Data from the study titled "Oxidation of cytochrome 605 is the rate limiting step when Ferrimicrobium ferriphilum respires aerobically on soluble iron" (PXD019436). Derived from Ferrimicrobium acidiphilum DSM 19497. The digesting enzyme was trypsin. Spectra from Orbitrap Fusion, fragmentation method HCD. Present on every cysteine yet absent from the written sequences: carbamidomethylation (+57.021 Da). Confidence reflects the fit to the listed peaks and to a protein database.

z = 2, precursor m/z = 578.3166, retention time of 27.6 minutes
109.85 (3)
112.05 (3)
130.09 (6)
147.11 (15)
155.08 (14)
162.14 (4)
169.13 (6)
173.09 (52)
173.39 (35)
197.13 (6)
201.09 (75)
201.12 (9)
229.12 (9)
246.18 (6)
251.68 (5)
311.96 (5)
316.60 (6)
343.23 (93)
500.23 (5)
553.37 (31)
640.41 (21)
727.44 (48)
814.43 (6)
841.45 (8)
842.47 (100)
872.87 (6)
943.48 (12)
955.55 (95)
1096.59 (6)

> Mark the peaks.
mz,ion
130.09,y1-NH3
147.11,y1
169.13,internal PV-CO
173.09,a2
197.13,internal PV
201.09,b2
201.12,internal LD-CO
229.12,internal LD
246.18,y2
343.23,y3
553.37,y5
640.41,y6
727.44,y7
842.47,y8
955.55,y9

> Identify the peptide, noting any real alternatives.
AELDSSPIPVK - 99%